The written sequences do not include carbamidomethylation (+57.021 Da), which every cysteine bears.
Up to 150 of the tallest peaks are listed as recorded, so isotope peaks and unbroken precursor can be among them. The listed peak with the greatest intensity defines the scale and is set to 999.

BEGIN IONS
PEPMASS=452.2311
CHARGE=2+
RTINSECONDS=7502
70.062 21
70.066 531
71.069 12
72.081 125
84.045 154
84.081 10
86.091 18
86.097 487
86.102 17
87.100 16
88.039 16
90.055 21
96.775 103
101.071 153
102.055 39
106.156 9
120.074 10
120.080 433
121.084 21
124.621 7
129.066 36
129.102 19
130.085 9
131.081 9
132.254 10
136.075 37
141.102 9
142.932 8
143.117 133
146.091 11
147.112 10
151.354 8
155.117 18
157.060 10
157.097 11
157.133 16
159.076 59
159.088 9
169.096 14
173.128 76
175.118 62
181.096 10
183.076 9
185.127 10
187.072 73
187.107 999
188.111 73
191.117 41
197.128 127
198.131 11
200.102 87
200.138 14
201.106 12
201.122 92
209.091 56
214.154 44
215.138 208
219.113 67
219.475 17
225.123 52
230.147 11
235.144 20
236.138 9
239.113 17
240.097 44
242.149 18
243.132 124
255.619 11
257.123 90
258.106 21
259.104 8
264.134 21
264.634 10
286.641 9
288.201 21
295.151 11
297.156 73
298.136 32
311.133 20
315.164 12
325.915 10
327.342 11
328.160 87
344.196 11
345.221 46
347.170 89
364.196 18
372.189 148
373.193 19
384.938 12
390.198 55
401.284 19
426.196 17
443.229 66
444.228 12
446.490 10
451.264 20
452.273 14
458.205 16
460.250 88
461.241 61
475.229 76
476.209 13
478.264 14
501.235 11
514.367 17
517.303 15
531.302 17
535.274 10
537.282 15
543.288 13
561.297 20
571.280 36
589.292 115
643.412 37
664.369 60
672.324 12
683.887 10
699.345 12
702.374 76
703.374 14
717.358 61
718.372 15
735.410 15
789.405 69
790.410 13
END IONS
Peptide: ELFAQQPA, high, 99%
Mods: none
Elemental formula: C41H62N10O13
Calculated mass: 902.4498 Da
Intensity explained: 68%
Backbone bonds with an ion: 6 of 7
Measured neutral mass: 902.448 Da
Explained peaks:
70.066  immonium P
71.069  immonium P 13C
84.045  immonium E-H2O
86.097  immonium L/I
87.100  immonium L/I 13C
90.055  y1
101.071  immonium Q
102.055  a1
120.080  immonium F
121.084  immonium F 13C
169.096  y2-H2O
187.107  y2
188.111  y2 13C
191.117  internal-FA-CO
200.102  internal-AQ
201.106  internal-AQ 13C
215.138  a2
219.113  internal-FA
225.123  b2-H2O
243.132  b2
257.123  internal-QQ
297.156  y3-H2O
298.136  y3-NH3
315.164  y3
328.160  internal-AQQ
347.170  internal-FAQ
372.189  b3-H2O
373.193  b3-H2O 13C
390.198  b3
426.196  y4-NH3
443.229  y4
460.250  internal-LFAQ
461.241  b4
475.229  internal-FAQQ
561.297  a5
571.280  b5-H2O
589.292  b5
699.345  b6-H2O
717.358  b6

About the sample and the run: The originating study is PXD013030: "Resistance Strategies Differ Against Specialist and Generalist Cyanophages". Sample details: organism: Synechococcus; treatment: cyanophage infection. Enzymatic digestion was performed using trypsin. Acquisition details: instrument Q Exactive, fragmentation HCD.